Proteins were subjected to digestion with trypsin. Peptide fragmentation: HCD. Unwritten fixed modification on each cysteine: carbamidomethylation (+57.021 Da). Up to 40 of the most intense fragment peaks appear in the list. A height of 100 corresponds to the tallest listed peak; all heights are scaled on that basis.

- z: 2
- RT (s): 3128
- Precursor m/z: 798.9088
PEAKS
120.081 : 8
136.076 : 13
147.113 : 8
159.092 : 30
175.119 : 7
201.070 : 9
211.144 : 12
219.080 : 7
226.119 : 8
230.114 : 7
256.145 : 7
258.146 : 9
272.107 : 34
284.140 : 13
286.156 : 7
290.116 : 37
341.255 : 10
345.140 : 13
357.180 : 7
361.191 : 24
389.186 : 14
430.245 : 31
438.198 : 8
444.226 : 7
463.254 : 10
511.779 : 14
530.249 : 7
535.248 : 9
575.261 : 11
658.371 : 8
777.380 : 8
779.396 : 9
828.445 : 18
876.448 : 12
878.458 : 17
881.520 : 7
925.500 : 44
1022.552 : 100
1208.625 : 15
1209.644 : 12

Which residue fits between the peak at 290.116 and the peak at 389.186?
Peak-to-peak difference 99.070; matches valine (V), residue mass 99.068.

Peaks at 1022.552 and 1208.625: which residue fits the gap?
Between the peaks lies a gap of 186.073, matching tryptophan (W), for which the residue mass is 186.079.

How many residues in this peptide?
It contains 14 residues.

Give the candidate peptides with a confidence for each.
1. MSAVWPPPQDELVK, very high, 99%

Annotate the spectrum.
{"147.11": "y1", "828.45": "y7", "925.50": "y8", "463.25": "y8++", "1022.55": "y9", "511.78": "y9++", "1208.63": "y10", "219.08": "b2", "290.12": "b3", "389.19": "b4", "575.26": "b5", "341.26": "y3-H2O", "201.07": "b2-H2O", "272.11": "b3-H2O", "361.19": "a4", "226.12": "internal-PQ", "256.15": "internal-WP-CO", "258.15": "internal-SAV", "284.14": "internal-WP", "286.16": "internal-VW", "438.20": "internal-PPQD", "444.23": "internal-SAVW", "535.25": "internal-PPPQD", "159.09": "immonium W"}